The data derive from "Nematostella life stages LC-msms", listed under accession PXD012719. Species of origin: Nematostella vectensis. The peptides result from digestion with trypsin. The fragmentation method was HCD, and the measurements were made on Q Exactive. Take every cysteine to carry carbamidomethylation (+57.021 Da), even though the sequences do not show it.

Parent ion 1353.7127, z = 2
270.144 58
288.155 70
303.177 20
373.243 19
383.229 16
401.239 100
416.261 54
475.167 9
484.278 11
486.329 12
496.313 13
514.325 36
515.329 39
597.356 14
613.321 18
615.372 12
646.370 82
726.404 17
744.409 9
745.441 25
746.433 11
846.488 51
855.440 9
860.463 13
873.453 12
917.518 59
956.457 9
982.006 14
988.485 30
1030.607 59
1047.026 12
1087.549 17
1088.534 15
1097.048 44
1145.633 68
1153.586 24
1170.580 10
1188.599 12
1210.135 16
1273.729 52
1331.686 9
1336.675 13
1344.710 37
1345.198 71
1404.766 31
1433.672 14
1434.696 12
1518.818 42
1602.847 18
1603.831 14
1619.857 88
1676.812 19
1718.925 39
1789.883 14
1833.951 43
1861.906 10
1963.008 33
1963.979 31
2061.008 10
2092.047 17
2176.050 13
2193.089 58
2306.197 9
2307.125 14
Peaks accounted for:
303.18	y2+ +QR
416.26	y3+ +L
515.33	y4+ +V
646.37	y5+ +M
745.44	y6+ +V
846.49	y7+ +T
917.52	y8+ +A
1030.61	y9+ +L
1145.63	y10+ +D
1273.73	y11+ +K
1404.77	y12+ +M
1518.82	y13+ +N
1619.86	y14+ +T
1718.93	y15+ +V
1833.95	y16+ +D
1963.01	y17+ +E
982.01	y17++
2092.05	y18+ +E
2193.09	y19+ +T
1097.05	y19++
2306.20	y20+ +I
1153.59	y20++
1210.14	y21++ +L
288.16	b3+ +SSL
401.24	b4+ +L
514.33	b5+ +I
615.37	b6+ +T
744.41	b7+ +E
873.45	b8+ +E
988.49	b9+ +D
1087.55	b10+ +V
1188.60	b11+ +T
1433.67	b13+ +NM
1676.81	b15+ +KD
1789.88	b16+ +L
1602.85	y14-NH3+
2176.05	y19-NH3+
1088.53	y19-NH3++
270.14	b3-H2O+
383.23	b4-H2O+
496.31	b5-H2O+
597.36	b6-H2O+
726.40	b7-H2O+
855.44	b8-H2O+
1170.58	b11-H2O+
373.24	a4+
486.33	a5+
1344.71	p-H2O++
1345.20	p-NH3++
475.17	int TEED
Best match: SSLLITEEDVTNMKDLATVMVLQR (confident)
Mods: none
Elemental formula: C115H200N30O40S2
Theoretical neutral mass: 2705.3980 Da
Intensity explained: 90%
Cleavages seen: 20 of 23
Protein match: Spectrin beta chain (NEMVEDRAFT_v1g165235, A7S1C0)
Precursor neutral mass: 2705.411 Da
Residues the ladder does not order: S1-L3, Q23-R24